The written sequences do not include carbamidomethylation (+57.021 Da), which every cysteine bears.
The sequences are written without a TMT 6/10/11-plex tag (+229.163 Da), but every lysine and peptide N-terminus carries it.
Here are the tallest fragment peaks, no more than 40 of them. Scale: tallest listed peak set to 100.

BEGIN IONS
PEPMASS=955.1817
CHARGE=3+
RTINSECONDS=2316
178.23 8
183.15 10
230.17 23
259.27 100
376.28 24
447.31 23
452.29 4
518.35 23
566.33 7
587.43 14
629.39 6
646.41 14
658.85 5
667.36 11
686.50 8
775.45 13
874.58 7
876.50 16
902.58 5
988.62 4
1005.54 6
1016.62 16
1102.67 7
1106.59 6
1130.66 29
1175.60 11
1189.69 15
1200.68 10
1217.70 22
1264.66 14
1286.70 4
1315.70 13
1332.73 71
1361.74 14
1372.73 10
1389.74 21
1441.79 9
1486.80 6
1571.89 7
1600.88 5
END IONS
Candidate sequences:
1. KVSENNSN[Deamidated]GPIGTTETEQAAK: 95%
Modifications: deamidation on N8; Formula: C112[13C]12H206N29[15N]3O44; Calculated monoisotopic mass: 2862.5179 Da; Backbone bonds with an ion: 18 of 20; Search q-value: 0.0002; Residues the ladder does not order: S3-E4, G12-T13
Peak identities: 376.28 y1 +K; 447.31 y2 +A; 518.35 y3 +A; 646.41 y4 +Q; 775.45 y5 +E; 876.50 y6 +T; 1005.54 y7 +E; 1106.59 y8 +T; 1264.66 y10 +GT; 587.43 b1 +K; 686.50 b2 +V; 902.58 b4 +SE; 1016.62 b5 +N; 1130.66 b6 +N; 1217.70 b7 +S; 1332.73 b8 +N[Deamidated]; 1389.74 b9 +G; 1486.80 b10 +P; 629.39 y4-NH3; 1315.70 b8-NH3; 1372.73 b9-NH3; 874.58 a4; 988.62 a5; 1102.67 a6; 1189.69 a7; 1361.74 a9; 230.17 cleaved tag

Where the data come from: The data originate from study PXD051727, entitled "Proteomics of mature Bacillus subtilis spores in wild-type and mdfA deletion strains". Species: Bacillus subtilis PY79. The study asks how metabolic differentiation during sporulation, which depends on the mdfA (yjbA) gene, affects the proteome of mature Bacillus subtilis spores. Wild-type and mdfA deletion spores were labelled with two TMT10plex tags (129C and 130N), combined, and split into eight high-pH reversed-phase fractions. Recorded for this sample: strain: PY79; material: mature spores; extract: high pH reversed-phase peptide fraction; fraction: 3. The digestion used trypsin. Data acquired on Orbitrap Fusion.